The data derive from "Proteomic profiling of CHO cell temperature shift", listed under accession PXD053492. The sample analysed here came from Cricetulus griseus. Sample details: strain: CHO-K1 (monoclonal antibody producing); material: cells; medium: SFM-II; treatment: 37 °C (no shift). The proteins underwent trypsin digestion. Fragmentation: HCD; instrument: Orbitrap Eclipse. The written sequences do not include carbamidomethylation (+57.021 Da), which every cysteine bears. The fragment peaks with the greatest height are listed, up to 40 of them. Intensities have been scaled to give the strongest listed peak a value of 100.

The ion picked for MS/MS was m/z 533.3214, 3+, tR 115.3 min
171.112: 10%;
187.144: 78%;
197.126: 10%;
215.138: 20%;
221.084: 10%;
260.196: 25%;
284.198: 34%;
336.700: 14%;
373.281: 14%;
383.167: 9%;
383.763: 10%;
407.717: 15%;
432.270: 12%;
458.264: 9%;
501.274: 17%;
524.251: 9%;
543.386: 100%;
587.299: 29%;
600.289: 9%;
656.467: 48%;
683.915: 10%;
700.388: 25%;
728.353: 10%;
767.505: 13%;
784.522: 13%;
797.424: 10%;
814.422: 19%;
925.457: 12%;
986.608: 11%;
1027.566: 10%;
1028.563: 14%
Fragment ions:
260.196	y2 +LK
373.281	y3 +L
187.144	y3^2+
543.386	y5 +GL
656.467	y6 +L
784.522	y7 +Q
215.138	b2 +TL
458.264	b4 +KD
587.299	b5 +E
700.388	b6 +L
814.422	b7 +N
407.717	b7^2+
767.505	y7-NH3
197.126	b2-H2O
925.457	b8-NH3
171.112	int(LG)
284.198	int(LGL)
Peptide call: TLKDELNQLGLLLK (almost certain, 99%)
Modified residues: none
Elemental formula: C72H128N18O22
Theoretical neutral mass: 1596.9451 Da
Matched intensity: 75%
Cleavages seen: 9 of 13
Neutral mass: 1596.942 Da